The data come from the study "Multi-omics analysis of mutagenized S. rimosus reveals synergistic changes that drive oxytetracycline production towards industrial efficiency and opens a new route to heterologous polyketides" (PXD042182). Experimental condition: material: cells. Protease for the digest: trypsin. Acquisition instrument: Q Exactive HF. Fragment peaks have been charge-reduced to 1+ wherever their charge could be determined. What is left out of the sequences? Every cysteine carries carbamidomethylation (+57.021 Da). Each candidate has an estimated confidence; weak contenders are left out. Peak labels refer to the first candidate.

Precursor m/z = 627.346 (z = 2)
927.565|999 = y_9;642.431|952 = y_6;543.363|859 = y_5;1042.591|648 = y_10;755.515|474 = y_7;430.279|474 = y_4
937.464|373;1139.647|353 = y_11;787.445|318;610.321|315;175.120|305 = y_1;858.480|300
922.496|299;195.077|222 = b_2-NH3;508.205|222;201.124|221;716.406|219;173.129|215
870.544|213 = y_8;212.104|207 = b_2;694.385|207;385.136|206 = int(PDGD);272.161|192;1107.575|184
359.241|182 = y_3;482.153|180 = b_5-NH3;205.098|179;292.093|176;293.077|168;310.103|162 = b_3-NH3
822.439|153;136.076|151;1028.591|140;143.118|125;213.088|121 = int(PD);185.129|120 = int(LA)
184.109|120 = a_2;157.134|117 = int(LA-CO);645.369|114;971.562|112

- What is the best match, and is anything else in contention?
  1. NPDGDIVLAALR 99%

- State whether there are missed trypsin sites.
  No.

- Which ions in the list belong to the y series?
  y1, y3, y4, y5, y6, y7, y8, y9, y10 and y11.

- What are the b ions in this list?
  b2.

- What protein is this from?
  Aerobic cobaltochelatase subunit CobN (cobN, A0ABY3Z2L9), residues 473 to 484.